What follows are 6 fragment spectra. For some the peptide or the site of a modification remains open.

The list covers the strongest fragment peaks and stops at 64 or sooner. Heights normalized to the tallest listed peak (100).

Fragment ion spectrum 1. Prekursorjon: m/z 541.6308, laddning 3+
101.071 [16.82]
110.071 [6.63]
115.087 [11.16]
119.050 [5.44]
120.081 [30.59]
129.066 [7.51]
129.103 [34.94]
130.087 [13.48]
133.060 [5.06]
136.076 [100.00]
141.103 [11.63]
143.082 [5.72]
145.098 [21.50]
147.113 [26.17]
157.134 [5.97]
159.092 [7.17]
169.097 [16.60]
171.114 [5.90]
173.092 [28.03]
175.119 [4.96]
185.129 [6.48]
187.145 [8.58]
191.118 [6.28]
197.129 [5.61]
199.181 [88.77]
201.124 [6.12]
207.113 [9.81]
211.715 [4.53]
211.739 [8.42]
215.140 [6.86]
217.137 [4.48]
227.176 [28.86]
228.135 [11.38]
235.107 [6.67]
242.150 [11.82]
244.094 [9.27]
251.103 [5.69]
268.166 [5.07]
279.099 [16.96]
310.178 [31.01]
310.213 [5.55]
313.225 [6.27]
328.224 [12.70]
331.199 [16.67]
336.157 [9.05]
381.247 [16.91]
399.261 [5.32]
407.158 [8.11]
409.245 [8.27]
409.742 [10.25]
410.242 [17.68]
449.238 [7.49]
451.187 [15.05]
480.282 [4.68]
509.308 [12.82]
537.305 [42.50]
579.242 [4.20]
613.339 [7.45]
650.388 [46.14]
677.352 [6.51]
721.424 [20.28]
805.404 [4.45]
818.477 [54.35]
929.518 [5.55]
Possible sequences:
- LITAYDQPALGAVYK (99%)
Explained intensity: 84% | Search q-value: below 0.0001 | Protein: Nicotinate phosphoribosyltransferase (pncB, O32090) | Location: 320-334 | Precursor neutral mass: 1621.871 Da
Assignments:
101.071 [16.82] <imm. Q>
110.071 [6.63] <?>
115.087 [11.16] <?>
119.050 [5.44] <?>
120.081 [30.59] <?>
129.066 [7.51] <GA internal>
129.103 [34.94] <y1-H2O>
130.087 [13.48] <y1-NH3>
133.060 [5.06] <?>
136.076 [100.00] <imm. Y>
141.103 [11.63] <PA-CO internal>
143.082 [5.72] <?>
145.098 [21.50] <TA-CO internal>
147.113 [26.17] <y1>
157.134 [5.97] <AL-CO internal>
159.092 [7.17] <?>
169.097 [16.60] <PA internal>
171.114 [5.90] <LG internal>
173.092 [28.03] <TA internal>
175.119 [4.96] <?>
185.129 [6.48] <AL internal>
187.145 [8.58] <IT-CO internal>
191.118 [6.28] <?>
197.129 [5.61] <IT-H2O internal>
199.181 [88.77] <a2>
201.124 [6.12] <?>
207.113 [9.81] <AY-CO internal>
211.715 [4.53] <?>
211.739 [8.42] <?>
215.140 [6.86] <IT internal>
217.137 [4.48] <?>
227.176 [28.86] <b2>
228.135 [11.38] <GAV internal>
235.107 [6.67] <AY internal>
242.150 [11.82] <ALG internal>
244.094 [9.27] <DQ internal>
251.103 [5.69] <YD-CO internal>
268.166 [5.07] <?>
279.099 [16.96] <YD internal>
310.178 [31.01] <y2>
310.213 [5.55] <b3-H2O>
313.225 [6.27] <?>
328.224 [12.70] <b3>
331.199 [16.67] <?>
336.157 [9.05] <TAY internal>
381.247 [16.91] <b4-H2O>
399.261 [5.32] <b4>
407.158 [8.11] <YDQ internal>
409.245 [8.27] <y3>
409.742 [10.25] <y8++>
410.242 [17.68] <QPAL internal>
449.238 [7.49] <ITAY internal>
451.187 [15.05] <?>
480.282 [4.68] <y4>
509.308 [12.82] <PALGAV internal>
537.305 [42.50] <y5>
579.242 [4.20] <?>
613.339 [7.45] <?>
650.388 [46.14] <y6>
677.352 [6.51] <b6>
721.424 [20.28] <y7>
805.404 [4.45] <b7>
818.477 [54.35] <y8>
929.518 [5.55] <y9-NH3>

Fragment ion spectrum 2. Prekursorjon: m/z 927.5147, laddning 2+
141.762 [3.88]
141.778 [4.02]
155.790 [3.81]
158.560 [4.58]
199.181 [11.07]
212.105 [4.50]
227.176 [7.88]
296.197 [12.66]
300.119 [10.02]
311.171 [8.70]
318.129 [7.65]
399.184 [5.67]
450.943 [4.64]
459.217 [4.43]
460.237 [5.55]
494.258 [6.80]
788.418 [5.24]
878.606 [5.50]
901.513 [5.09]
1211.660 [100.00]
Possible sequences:
- LLSETVPNVIAGSISPEK (90%)
Explained intensity: 80% | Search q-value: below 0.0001 | Protein: Methionyl-tRNA formyltransferase (fmt, P94463) | Location: 176-193 | Precursor neutral mass: 1853.015 Da
Assignments:
141.762 [3.88] <?>
141.778 [4.02] <?>
155.790 [3.81] <?>
158.560 [4.58] <?>
199.181 [11.07] <a2>
212.105 [4.50] <PN internal>
227.176 [7.88] <b2>
296.197 [12.66] <b3-H2O>
300.119 [10.02] <SET-H2O internal>
311.171 [8.70] <VPN internal>
318.129 [7.65] <SET internal>
399.184 [5.67] <?>
450.943 [4.64] <?>
459.217 [4.43] <?>
460.237 [5.55] <y4>
494.258 [6.80] <?>
788.418 [5.24] <y8>
878.606 [5.50] <?>
901.513 [5.09] <y9>
1211.660 [100.00] <y12>

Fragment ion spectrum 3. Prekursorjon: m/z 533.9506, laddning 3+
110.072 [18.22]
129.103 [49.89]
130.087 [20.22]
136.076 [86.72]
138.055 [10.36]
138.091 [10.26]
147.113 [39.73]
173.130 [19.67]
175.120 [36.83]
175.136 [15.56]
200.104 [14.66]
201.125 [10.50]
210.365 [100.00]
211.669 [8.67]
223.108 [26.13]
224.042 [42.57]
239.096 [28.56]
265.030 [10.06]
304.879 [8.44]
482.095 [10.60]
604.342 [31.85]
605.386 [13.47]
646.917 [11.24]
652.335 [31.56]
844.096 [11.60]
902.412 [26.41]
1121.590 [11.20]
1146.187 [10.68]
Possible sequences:
- KKEQALSYYQDVK (90%)
Explained intensity: 36% | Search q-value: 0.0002 | Protein: Regulatory protein RapG (rapG, O32294) | Location: 263-275 | Precursor neutral mass: 1598.830 Da
Assignments:
110.072 [18.22] <?>
129.103 [49.89] <b2++>
130.087 [20.22] <y1-NH3>
136.076 [86.72] <imm. Y>
138.055 [10.36] <?>
138.091 [10.26] <?>
147.113 [39.73] <y1>
173.130 [19.67] <?>
175.120 [36.83] <?>
175.136 [15.56] <?>
200.104 [14.66] <?>
201.125 [10.50] <?>
210.365 [100.00] <?>
211.669 [8.67] <?>
223.108 [26.13] <?>
224.042 [42.57] <?>
239.096 [28.56] <?>
265.030 [10.06] <?>
304.879 [8.44] <?>
482.095 [10.60] <?>
604.342 [31.85] <?>
605.386 [13.47] <?>
646.917 [11.24] <?>
652.335 [31.56] <y5>
844.096 [11.60] <?>
902.412 [26.41] <y7>
1121.590 [11.20] <?>
1146.187 [10.68] <?>

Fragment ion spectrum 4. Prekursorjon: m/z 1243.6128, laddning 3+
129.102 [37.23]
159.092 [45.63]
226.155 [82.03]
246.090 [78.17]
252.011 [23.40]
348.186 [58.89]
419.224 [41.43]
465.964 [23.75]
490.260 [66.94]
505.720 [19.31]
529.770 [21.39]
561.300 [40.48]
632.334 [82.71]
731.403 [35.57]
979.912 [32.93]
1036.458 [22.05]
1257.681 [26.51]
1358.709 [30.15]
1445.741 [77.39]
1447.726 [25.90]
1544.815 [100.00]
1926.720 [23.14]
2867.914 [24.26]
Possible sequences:
- MNIPKPADSTWTDDQWNAIVSTGQDILVAAAAGSGK (90%)
Explained intensity: 81% | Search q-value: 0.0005 | Protein: ATP-dependent helicase/nuclease subunit A (addA, P23478) | Location: 1-36 | Precursor neutral mass: 3727.817 Da
Assignments:
129.102 [37.23] <y1-H2O>
159.092 [45.63] <imm. W>
226.155 [82.03] <PK internal>
246.090 [78.17] <b2>
252.011 [23.40] <?>
348.186 [58.89] <y4>
419.224 [41.43] <y5>
465.964 [23.75] <?>
490.260 [66.94] <y6>
505.720 [19.31] <?>
529.770 [21.39] <?>
561.300 [40.48] <y7>
632.334 [82.71] <y8>
731.403 [35.57] <y9>
979.912 [32.93] <?>
1036.458 [22.05] <b18++>
1257.681 [26.51] <y14>
1358.709 [30.15] <y15>
1445.741 [77.39] <y16>
1447.726 [25.90] <?>
1544.815 [100.00] <y17>
1926.720 [23.14] <?>
2867.914 [24.26] <?>

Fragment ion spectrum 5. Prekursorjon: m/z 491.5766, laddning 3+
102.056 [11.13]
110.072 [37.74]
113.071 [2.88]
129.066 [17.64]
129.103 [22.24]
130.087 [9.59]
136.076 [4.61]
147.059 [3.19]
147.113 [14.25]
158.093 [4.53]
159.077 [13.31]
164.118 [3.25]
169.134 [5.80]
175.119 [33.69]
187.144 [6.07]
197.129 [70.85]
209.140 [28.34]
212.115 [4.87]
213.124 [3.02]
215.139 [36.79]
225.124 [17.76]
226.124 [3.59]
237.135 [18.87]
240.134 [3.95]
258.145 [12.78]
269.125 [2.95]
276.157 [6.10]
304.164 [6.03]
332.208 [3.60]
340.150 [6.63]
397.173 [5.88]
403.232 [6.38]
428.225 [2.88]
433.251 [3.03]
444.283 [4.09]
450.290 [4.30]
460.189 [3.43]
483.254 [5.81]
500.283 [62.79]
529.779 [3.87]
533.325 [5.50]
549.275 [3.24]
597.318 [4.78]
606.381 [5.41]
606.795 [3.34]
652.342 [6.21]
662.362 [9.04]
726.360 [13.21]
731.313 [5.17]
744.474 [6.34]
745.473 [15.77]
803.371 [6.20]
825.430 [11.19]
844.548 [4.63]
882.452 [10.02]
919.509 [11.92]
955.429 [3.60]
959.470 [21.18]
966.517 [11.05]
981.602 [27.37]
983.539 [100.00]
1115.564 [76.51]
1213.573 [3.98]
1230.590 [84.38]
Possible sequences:
- EIDGVRC[+71.0371]EPVER (90%)
Protein: Large ribosomal subunit assembly factor BipA (bipA, O07631) | Location: 393-404 | Precursor neutral mass: 1471.708 Da
Assignments:
102.056 [11.13] <a1>
110.072 [37.74] <?>
113.071 [2.88] <?>
129.066 [17.64] <?>
129.103 [22.24] <?>
130.087 [9.59] <?>
136.076 [4.61] <?>
147.059 [3.19] <?>
147.113 [14.25] <?>
158.093 [4.53] <y1-NH3>
159.077 [13.31] <?>
164.118 [3.25] <?>
169.134 [5.80] <PV-CO internal>
175.119 [33.69] <y1>
187.144 [6.07] <?>
197.129 [70.85] <PV internal>
209.140 [28.34] <?>
212.115 [4.87] <?>
213.124 [3.02] <?>
215.139 [36.79] <a2>
225.124 [17.76] <b2-H2O>
226.124 [3.59] <?>
237.135 [18.87] <?>
240.134 [3.95] <?>
258.145 [12.78] <?>
269.125 [2.95] <?>
276.157 [6.10] <?>
304.164 [6.03] <y2>
332.208 [3.60] <?>
340.150 [6.63] <b3-H2O>
397.173 [5.88] <b4-H2O>
403.232 [6.38] <y3>
428.225 [2.88] <DGVR internal>
433.251 [3.03] <?>
444.283 [4.09] <?>
450.290 [4.30] <?>
460.189 [3.43] <?>
483.254 [5.81] <y4-NH3>
500.283 [62.79] <y4>
529.779 [3.87] <y8++>
533.325 [5.50] <?>
549.275 [3.24] <y9-H2O++>
597.318 [4.78] <?>
606.381 [5.41] <?>
606.795 [3.34] <y10-H2O++>
652.342 [6.21] <b6-H2O>
662.362 [9.04] <?>
726.360 [13.21] <?>
731.313 [5.17] <?>
744.474 [6.34] <?>
745.473 [15.77] <?>
803.371 [6.20] <y6>
825.430 [11.19] <?>
844.548 [4.63] <?>
882.452 [10.02] <?>
919.509 [11.92] <?>
955.429 [3.60] <b8-H2O>
959.470 [21.18] <y7>
966.517 [11.05] <?>
981.602 [27.37] <?>
983.539 [100.00] <?>
1115.564 [76.51] <y9>
1213.573 [3.98] <y10-NH3>
1230.590 [84.38] <y10>

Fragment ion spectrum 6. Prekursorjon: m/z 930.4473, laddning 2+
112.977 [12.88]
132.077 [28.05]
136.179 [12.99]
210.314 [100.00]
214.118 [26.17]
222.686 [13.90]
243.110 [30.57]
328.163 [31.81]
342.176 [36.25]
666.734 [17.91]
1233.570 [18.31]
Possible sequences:
- VNNWLEAVQWMNNNK (60%)
Precursor neutral mass: 1858.880 Da
Assignments:
112.977 [12.88] <?>
132.077 [28.05] <?>
136.179 [12.99] <?>
210.314 [100.00] <?>
214.118 [26.17] <b2>
222.686 [13.90] <?>
243.110 [30.57] <?>
328.163 [31.81] <b3>
342.176 [36.25] <?>
666.734 [17.91] <?>
1233.570 [18.31] <y10>

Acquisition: Sample species: Bacillus subtilis subsp. subtilis str. 168. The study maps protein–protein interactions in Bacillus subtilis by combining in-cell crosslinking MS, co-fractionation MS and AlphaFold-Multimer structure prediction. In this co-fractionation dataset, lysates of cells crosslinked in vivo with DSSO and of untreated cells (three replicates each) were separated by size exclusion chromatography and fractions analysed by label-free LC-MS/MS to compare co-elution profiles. Peptides were produced with trypsin as the protease. MS/MS acquired on Q Exactive.